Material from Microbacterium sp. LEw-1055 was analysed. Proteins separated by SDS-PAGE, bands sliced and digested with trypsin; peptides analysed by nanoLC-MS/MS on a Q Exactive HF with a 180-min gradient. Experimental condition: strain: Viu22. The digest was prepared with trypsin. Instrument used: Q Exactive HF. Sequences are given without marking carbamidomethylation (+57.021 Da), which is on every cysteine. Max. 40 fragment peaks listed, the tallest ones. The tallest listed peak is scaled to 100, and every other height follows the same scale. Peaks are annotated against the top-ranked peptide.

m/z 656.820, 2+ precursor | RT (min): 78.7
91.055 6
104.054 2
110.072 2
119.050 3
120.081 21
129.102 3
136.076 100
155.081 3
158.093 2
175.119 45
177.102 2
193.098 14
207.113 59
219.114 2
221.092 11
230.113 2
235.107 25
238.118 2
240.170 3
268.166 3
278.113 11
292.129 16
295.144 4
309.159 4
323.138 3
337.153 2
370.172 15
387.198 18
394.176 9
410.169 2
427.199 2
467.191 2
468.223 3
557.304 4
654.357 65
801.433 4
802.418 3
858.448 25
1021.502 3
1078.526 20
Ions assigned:
175.119 y1
387.198 y3
557.304 y5
654.357 y6
858.448 y8
1021.502 y9
1078.526 y10
235.107 b2
292.129 b3
158.093 y1-NH3
370.172 y3-NH3
207.113 a2
155.081 internal-PG
193.098 internal-YG-CO
221.092 internal-YG
268.166 internal-PGI
278.113 internal-GYG
120.081 Imm-F
136.076 Imm-Y
Top candidate: AYGYGFPGIPDR
Reliability: secure
PTMs: none | Calculated mass: 1311.6248 Da | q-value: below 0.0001 | Residues whose order the peaks leave open: A1-Y2, G5-F6, G8-I9, P10-D11